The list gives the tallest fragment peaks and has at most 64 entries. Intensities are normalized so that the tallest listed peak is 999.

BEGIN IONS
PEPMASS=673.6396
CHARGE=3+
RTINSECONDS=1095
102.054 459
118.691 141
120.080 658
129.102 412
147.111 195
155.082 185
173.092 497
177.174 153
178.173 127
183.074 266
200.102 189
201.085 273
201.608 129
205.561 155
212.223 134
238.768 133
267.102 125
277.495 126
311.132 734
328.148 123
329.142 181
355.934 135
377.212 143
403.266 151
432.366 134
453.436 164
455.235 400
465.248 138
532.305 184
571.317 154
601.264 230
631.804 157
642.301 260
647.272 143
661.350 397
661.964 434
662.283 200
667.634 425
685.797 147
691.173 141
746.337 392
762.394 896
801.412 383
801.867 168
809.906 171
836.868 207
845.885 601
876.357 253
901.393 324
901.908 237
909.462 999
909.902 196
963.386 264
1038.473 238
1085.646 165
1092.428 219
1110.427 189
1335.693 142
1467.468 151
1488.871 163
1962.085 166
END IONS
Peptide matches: {"EAQAQHN[Deamidated]NSEFTEEQKK": "55%", "EAQAQHNN[Deamidated]SEFTEEQKK": "40%"}
Protein match: Axin interactor, dorsalization-associated protein (AIDA, Q96BJ3)
Position in protein: 45-61
Protein's organism: Homo sapiens
Observed mass: 2017.897 Da
Peak identities (best match):
102.05 a1
120.08 imm. F
129.10 y1-H2O
147.11 y1
173.09 a2
183.07 b2-H2O
200.10 internal AQ
201.09 b2
311.13 b3-H2O
329.14 b3
403.27 y3
455.24 y7 2+
532.31 y4
661.35 y5
667.63 precursor-H2O 3+
746.34 y12 2+
762.39 y6
836.87 y14-H2O 2+
845.89 y14 2+
876.36 b8-H2O
901.39 y15-NH3 2+
909.46 y7
909.90 y15 2+
963.39 b9-H2O
1092.43 b10-H2O
1110.43 b10

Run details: The sample was prepared from Homo sapiens. Peptides were produced with trypsin as the protease. Fragmented using HCD.